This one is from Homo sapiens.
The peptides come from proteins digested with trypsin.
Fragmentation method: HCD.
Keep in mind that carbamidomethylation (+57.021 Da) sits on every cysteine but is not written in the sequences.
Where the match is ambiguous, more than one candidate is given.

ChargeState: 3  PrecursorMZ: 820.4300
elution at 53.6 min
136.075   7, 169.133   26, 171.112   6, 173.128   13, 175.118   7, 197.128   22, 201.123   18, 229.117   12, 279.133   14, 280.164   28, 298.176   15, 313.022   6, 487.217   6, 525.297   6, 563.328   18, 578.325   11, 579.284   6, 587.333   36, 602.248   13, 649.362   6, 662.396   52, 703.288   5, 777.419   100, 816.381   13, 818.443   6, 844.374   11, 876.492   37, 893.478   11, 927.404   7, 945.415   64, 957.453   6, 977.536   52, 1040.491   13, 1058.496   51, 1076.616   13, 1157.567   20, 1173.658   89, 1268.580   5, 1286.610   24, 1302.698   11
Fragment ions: 175.118 (y1 +R); 563.328 (y4 +FLQ); 662.396 (y5 +V); 777.419 (y6 +N[Deamidated]); 876.492 (y7 +V); 977.536 (y8 +T); 1076.616 (y9 +V); 1173.658 (y10 +P); 587.333 (y10^2); 1302.698 (y11 +E); 703.288 (b6); 816.381 (b7 +L); 945.415 (b8 +E); 1058.496 (b9 +I); 1157.567 (b10 +V); 1286.610 (b11 +E); 578.325 (y10-H2O^2); 927.404 (b8-H2O); 1040.491 (b9-H2O); 171.112 (a2); 169.133 (PV-CO internal); 173.128 (VT-CO internal); 197.128 (PV internal); 201.123 (VT internal); 229.117 (DL internal); 280.164 (PVT-H2O internal); 298.176 (PVT internal); 487.217 (PPYE internal); 136.075 (immonium Y)
Suggested sequence: TPPYEDLEIVEPVTVN[Deamidated]VFLQR
Reliability: high, 99%
Elemental formula: C113H175N25O36; Calculated monoisotopic mass: 2458.2632 Da; Mass error: +2.0 ppm; Share of listed intensity explained: 90%; Source protein: Transcription factor RelB (RELB, Q01201)